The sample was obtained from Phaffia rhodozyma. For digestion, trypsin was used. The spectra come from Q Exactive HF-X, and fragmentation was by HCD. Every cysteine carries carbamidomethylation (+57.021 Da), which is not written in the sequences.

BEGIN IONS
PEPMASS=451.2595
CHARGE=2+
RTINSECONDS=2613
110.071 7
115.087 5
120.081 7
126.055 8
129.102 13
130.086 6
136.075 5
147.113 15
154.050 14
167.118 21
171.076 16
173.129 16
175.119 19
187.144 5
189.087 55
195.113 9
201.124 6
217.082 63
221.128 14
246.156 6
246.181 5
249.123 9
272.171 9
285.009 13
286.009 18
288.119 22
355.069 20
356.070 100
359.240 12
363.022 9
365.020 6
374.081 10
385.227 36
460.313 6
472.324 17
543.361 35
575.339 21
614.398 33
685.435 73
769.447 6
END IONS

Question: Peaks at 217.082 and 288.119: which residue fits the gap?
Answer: The observed gap, 71.037, agrees with the residue mass of alanine (A), 71.037.

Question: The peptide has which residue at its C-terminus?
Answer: R, arginine.

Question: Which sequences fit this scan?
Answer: SEAAALLAR [firm, 99%]

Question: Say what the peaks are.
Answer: 175.119 -> y1+, 189.087 -> a2+, 217.082 -> b2+, 246.156 -> y2+, 288.119 -> b3+, 359.240 -> y3+, 472.324 -> y4+, 543.361 -> y5+, 614.398 -> y6+, 685.435 -> y7+

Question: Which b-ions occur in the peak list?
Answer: b2 and b3.